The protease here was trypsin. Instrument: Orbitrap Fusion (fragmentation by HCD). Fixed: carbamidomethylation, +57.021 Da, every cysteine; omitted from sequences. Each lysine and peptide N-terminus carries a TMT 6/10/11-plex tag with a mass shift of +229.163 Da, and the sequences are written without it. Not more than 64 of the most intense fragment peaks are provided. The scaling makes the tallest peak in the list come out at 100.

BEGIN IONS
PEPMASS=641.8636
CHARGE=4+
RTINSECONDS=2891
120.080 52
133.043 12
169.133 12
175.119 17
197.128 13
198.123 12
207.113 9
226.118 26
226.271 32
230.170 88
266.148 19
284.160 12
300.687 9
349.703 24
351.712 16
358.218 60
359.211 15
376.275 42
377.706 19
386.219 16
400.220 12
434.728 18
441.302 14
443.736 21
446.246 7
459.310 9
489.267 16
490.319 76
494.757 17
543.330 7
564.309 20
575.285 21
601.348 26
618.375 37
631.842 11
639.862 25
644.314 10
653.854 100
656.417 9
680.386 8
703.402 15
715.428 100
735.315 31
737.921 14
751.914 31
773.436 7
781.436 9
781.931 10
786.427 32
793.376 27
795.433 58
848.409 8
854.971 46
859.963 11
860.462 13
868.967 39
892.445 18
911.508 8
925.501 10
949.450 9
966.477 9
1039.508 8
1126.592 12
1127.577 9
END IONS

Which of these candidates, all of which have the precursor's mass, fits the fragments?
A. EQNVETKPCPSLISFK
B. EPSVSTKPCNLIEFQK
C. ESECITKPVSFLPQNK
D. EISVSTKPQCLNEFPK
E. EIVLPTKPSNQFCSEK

Best fit: C

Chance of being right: 0.99
Marked peaks:
Imm-F	120.080
Imm-C(cam)	133.043
PV-CO internal	169.133
PV internal	197.128
PQ-CO internal	198.123
PQ internal	226.118
intact tag	230.170
PVS-H2O internal	266.148
PVS internal	284.160
y4-NH3^2	349.703
y4^2	358.218
b1	359.211
y1	376.275
TK-H2O internal	441.302
b2	446.246
TK internal	459.310
y2	490.319
b3	575.285
y3-NH3	601.348
y3	618.375
b7^2	653.854
y4	715.428
b4	735.315
b9^2	751.914
b10-H2O^2	786.427
b10^2	795.433
b5	848.409
b11-H2O^2	859.963
b11-NH3^2	860.462
b11^2	868.967
b12^2	925.501
b6	949.450